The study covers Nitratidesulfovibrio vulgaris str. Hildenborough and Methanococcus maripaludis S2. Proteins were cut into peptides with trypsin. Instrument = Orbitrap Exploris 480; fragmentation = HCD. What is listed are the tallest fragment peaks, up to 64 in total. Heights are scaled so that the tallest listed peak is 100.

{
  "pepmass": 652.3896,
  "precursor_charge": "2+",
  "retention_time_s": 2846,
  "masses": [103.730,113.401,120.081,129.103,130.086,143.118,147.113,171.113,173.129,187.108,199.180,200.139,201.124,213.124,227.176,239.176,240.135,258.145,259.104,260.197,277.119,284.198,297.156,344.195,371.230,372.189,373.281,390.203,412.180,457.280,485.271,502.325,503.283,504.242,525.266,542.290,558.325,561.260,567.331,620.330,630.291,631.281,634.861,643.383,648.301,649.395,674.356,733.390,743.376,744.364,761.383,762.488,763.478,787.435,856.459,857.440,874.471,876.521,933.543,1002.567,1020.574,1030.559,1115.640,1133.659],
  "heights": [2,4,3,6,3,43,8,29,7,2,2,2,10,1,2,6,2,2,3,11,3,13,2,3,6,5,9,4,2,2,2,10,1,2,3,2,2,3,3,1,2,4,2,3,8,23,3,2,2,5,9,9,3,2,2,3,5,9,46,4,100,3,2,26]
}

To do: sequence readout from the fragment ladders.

Precursor (2+) at m/z 652.3896: neutral mass 1302.765 Da.

The y ladder begins at 19.018 (water plus a proton) and is read from the C-terminus:
y1 147.113: +128.095 = K
y2 260.197: +113.084 = L/I
y3 373.281: +113.084 = L/I
y4 502.325: +129.044 = E
y5 649.395: +147.070 = F
y7 876.521: +227.126 = tentatively A + R, or L/I + N, or Q + V, order unknown
y8 933.543: +57.022 = G
y9 1020.574: +87.031 = S
y10 1133.659: +113.085 = L/I
MH+ exceeds the last y ion by 170.11, corresponding to tentatively A + V, or G + L/I, order unknown

b series, N-terminal end first, starting from the mass of a proton (1.007):
b2 171.113: +170.106 = tentatively A + V, or G + L/I, order unknown
b3 284.198: +113.085 = L/I
b4 371.230: +87.032 = S
b6 542.290: +171.060 = tentatively G + N, order unknown

Joining the ladders at b 542.290 and y 876.521: 114.03 = N
Joining the ladders at b 542.290 and y 649.395: 113.09 = L/I

Partial sequence: [170.106 Da]LSGNLFELLK. Each L may be isoleucine.

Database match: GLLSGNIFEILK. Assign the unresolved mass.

GL accounts for the 170.106 gap (calc. 170.106).
Peptide mass: 1302.755 Da (calculated).

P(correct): 99%
Labelled peaks:
ion	m/z
y9+	1020.57
y8+	933.54
a2+	143.12
b2+	171.11
y10+	1133.66
y5+	649.40
b3+	284.20
y2+	260.20
y4+	502.33
internal LS	201.12
y7+	876.52
y3+	373.28
y1+	147.11
internal LS-CO	173.13
y1-H2O+	129.10
b4+	371.23
internal LSGN	372.19
y9-H2O+	1002.57
internal IFE	390.20
y1-NH3+	130.09
immonium F	120.08
prec-H2O++	643.38
internal SGN	259.10
y10++	567.33
internal FE	277.12
b6-NH3+	525.27
internal LL-CO	199.18
y10-H2O++	558.33
internal LSG	258.15
internal LSG-H2O	240.14
internal LL	227.18
y10-H2O+	1115.64
b6+	542.29